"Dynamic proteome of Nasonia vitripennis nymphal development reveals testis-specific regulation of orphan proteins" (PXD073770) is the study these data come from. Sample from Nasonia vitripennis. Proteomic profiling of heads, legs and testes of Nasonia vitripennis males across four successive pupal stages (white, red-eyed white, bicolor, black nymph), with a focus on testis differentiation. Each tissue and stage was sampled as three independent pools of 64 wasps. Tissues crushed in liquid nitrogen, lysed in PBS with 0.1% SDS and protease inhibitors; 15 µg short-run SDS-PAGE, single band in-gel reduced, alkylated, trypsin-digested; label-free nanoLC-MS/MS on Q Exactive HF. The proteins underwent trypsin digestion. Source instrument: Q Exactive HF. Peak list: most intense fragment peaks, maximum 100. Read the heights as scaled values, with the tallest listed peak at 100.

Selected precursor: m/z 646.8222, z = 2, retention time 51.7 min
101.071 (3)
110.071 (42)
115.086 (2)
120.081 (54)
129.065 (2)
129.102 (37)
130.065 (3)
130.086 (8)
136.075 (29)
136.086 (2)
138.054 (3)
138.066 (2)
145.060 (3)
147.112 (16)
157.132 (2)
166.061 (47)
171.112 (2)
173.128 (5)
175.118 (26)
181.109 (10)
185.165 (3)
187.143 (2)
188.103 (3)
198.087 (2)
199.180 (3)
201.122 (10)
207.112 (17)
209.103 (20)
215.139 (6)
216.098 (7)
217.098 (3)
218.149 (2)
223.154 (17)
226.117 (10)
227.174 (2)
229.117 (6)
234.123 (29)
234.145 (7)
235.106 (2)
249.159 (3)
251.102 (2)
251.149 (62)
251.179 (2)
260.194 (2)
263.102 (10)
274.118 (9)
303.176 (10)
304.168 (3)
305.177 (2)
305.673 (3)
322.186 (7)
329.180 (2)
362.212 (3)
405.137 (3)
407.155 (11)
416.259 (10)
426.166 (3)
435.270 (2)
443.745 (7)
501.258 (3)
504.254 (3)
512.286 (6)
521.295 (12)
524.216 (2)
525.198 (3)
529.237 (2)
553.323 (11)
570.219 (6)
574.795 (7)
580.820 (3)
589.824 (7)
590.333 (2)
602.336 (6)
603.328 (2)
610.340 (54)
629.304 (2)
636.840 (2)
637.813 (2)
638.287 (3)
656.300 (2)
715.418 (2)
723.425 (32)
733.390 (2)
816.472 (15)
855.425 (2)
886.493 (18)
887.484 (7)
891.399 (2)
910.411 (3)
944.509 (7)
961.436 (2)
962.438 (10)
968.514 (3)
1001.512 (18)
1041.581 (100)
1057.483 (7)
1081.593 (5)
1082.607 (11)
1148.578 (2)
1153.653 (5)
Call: GSFDYLGHLQR (99%)
Modified residues: none
Molecular formula: C58H85N17O17
Theoretical neutral mass: 1291.6309 Da
Precursor mass error: -0.8 ppm
Backbone bonds with an ion: 9 of 10
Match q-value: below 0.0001
Species: Nasonia vitripennis
Measured neutral mass: 1291.630 Da
Labelled peaks: imm Q at 101.071; imm H at 110.071; imm F at 120.081; imm Y at 136.075; b2 at 145.060; y1 at 175.118; b3-H2O at 274.118; y2 at 303.176; y5^2 at 305.673; y6^2 at 362.212; b4 at 407.155; y3 at 416.259; FDY internal at 426.166; y7^2 at 443.745; y8^2 at 501.258; y4 at 553.323; b5 at 570.219; y9^2 at 574.795; y5 at 610.340; prec-H2O^2 at 637.813; y6 at 723.425; y7 at 886.493; y8 at 1001.512; y9 at 1148.578
Likely also present: IHPQTIIAGWR (2+), giving b2 at 251.149; y5 at 602.336; y6 at 715.418; y7 at 816.472; y9 at 1041.581